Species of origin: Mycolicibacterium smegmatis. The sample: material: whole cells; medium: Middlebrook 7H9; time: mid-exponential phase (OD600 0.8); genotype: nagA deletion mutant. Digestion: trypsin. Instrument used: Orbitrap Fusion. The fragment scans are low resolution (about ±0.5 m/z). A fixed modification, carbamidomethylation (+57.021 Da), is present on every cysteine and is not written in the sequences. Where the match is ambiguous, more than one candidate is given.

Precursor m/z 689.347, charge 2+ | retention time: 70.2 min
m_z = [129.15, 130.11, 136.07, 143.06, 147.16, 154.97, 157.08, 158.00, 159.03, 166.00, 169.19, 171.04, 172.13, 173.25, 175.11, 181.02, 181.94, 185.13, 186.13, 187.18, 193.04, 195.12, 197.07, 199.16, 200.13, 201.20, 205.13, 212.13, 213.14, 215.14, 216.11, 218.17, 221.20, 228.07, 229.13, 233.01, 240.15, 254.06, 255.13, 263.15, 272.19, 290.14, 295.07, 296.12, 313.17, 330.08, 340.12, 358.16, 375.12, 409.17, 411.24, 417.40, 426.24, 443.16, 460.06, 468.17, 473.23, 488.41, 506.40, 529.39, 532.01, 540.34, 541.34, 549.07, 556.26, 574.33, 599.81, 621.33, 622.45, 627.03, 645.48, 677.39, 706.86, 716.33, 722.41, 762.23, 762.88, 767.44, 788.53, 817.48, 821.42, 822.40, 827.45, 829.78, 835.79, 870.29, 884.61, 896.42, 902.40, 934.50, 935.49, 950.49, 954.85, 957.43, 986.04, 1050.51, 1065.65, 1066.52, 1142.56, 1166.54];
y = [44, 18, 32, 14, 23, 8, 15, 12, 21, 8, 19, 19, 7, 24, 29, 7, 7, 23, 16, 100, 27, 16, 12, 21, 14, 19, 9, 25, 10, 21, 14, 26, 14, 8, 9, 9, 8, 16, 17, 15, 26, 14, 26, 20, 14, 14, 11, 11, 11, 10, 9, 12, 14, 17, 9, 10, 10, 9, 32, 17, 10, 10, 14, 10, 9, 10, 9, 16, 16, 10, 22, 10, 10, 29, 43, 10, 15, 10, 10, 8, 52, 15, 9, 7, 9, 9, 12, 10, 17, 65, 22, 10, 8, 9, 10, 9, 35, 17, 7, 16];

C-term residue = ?
Arginine, written R.

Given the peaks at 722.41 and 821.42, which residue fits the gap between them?
Here the gap is 99.01, a match for valine (V) with its residue mass of 99.07.

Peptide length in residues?
Peptide length = 12 residues.

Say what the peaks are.
175.11 (y1), 506.40 (y4), 621.33 (y5), 722.41 (y6), 821.42 (y7), 411.24 (y7^2), 934.50 (y8), 1065.65 (y9), 1166.54 (y10), 212.13 (b2), 313.17 (b3), 195.12 (b2-17), 295.07 (b3-18), 426.24 (b4-18), 540.34 (b5-17), 529.39 (a5), 822.40 (y7 M+1), 935.49 (y8 M+1), 1066.52 (y9 M+1)

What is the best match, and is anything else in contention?
NPTMLVTDISMR - confident

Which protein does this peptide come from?
Catalase-peroxidase 2 (katG2, A0QXX7), residues 383 to 394.